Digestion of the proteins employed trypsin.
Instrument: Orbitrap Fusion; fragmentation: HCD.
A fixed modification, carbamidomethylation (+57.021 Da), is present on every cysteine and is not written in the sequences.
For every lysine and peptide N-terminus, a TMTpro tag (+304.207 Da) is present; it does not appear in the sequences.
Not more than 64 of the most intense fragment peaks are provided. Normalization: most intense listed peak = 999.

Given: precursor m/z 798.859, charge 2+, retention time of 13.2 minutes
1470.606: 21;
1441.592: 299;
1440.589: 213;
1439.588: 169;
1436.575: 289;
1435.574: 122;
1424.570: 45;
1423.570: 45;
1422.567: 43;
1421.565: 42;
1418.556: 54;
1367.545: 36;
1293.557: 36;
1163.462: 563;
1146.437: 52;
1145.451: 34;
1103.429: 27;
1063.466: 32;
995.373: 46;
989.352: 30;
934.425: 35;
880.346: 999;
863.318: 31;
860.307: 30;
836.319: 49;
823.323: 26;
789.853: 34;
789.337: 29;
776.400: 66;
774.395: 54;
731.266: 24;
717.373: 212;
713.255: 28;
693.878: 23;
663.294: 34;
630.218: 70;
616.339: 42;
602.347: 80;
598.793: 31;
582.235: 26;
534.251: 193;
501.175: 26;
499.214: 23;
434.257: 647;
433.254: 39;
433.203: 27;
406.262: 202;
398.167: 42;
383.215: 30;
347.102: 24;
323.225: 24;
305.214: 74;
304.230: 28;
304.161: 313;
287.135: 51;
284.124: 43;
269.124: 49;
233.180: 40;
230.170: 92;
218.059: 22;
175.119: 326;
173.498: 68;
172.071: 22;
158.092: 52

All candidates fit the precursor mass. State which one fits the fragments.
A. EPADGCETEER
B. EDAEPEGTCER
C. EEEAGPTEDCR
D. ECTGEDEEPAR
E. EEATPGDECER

A, that is, EPADGCETEER.

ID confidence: 99%
Marked peaks: {"880.346": "y7+", "434.257": "b1+", "1163.462": "y10+", "175.119": "y1+", "304.161": "y2+", "717.373": "b4+", "406.262": "a1+", "534.251": "y4+", "602.347": "b3+", "305.214": "cleaved tag", "630.218": "int. PADGCE", "774.395": "b5+", "1146.437": "y10-NH3+", "158.092": "y1-NH3+", "287.135": "y2-NH3+", "995.373": "y8+", "284.124": "int. PAD", "1293.557": "b9+", "934.425": "b6+", "663.294": "y5+", "1145.451": "y10-H2O+", "789.853": "prec-H2O++", "1063.466": "b7+", "863.318": "y7-NH3+", "433.203": "y3+", "501.175": "int. PADGC", "823.323": "y6+", "582.235": "y10++", "347.102": "int. GCE", "218.059": "int. GC"}